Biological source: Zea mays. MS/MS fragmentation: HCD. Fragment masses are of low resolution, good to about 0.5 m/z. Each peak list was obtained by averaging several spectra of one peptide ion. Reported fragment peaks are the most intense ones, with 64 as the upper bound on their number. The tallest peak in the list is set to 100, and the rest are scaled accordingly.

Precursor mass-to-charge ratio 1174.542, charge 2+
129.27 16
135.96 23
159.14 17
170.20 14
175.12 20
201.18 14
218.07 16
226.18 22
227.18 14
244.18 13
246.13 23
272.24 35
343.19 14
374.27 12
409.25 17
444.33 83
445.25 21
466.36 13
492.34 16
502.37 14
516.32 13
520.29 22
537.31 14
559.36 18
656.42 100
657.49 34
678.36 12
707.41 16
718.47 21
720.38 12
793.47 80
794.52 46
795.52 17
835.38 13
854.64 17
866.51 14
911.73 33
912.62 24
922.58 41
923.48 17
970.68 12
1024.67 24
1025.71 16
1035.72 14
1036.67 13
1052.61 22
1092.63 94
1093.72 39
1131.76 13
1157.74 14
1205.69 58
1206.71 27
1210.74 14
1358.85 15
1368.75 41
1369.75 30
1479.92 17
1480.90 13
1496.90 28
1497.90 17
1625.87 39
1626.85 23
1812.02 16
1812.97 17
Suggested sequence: NMYGAWEQYLGLEHPDTAPR
Confidence: 0.99
Modified residues: none | Explained intensity: 69% | Bond coverage: 18 of 19 | Stretches of unproven order: N1-M2
Peak identities:
y1	175.12
y2	272.24
y3	343.19
y4	444.33
y5	559.36
y6	656.42
y7	793.47
y8	922.58
y9	1035.72
y10	1092.63
y11	1205.69
y12	1368.75
y13	1496.90
y14	1625.87
y15	1812.02
y17²⁺	970.68
b2	246.13
b3	409.25
b4	466.36
b5	537.31
b5-NH3	520.29
b7-NH3	835.38
a2	218.07
immonium W	159.14
y4 13C	445.25
y6 13C	657.49
y7 13C	794.52
y8 13C	923.48
y10 13C	1093.72
y11 13C	1206.71
y12 13C	1369.75
y13 13C	1497.90
y14 13C	1626.85
y15 13C	1812.97